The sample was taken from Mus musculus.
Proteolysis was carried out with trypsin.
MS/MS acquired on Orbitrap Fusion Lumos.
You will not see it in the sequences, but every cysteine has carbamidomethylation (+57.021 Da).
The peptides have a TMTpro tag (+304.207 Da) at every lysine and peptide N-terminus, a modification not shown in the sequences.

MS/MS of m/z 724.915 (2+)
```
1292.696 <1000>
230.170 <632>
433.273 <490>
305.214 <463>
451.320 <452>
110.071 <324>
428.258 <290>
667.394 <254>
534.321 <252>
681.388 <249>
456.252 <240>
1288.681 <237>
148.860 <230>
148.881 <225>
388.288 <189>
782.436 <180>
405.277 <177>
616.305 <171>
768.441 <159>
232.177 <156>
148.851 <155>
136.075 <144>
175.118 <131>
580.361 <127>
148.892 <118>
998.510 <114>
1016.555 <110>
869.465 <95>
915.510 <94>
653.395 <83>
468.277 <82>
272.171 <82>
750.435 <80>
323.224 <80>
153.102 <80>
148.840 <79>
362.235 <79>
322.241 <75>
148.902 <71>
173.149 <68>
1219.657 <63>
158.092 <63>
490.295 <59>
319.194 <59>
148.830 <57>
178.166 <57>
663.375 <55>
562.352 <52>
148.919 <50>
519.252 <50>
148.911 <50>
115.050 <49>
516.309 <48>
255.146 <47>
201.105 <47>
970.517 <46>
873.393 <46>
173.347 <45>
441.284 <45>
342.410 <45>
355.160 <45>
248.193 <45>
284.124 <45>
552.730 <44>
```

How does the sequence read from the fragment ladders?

With m/z 724.915 and charge 2+, the precursor has a neutral mass of 1447.815 Da.

We read the y series from the C-terminus, starting from water plus a proton (19.018):
y1 451.320: +432.302 = K(+304.21)
y2 580.361: +129.041 = E
y3 667.394: +87.033 = S
y4 768.441: +101.047 = T
y5 915.510: +147.069 = F
y6 1016.555: +101.045 = T
Beyond the last y ion, up to the whole peptide (MH+): 432.27 = Q with the terminal +304.21

Start at 1.007 (a proton) and follow the b series from the N-terminus:
b1 433.273: +432.266 = Q with the terminal +304.21
b2 534.321: +101.048 = T
b3 681.388: +147.067 = F
b4 782.436: +101.048 = T
b5 869.465: +87.029 = S
b6 998.510: +129.045 = E
Last b ion to MH+ minus water: 432.30 = K(+304.21)

QTFTSEK matches; calculated mass 1447.817 Da.

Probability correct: 99%
Ions assigned:
ion	m/z
y1	451.320
y2	580.361
y3	667.394
y4	768.441
y5	915.510
y6	1016.555
b1	433.273
b2	534.321
b3	681.388
b4	782.436
b5	869.465
b6	998.510
y2-H2O	562.352
y4-H2O	750.435
b2-H2O	516.309
b3-H2O	663.375
a1	405.277
a3	653.395
a6	970.517
cleaved tag	305.214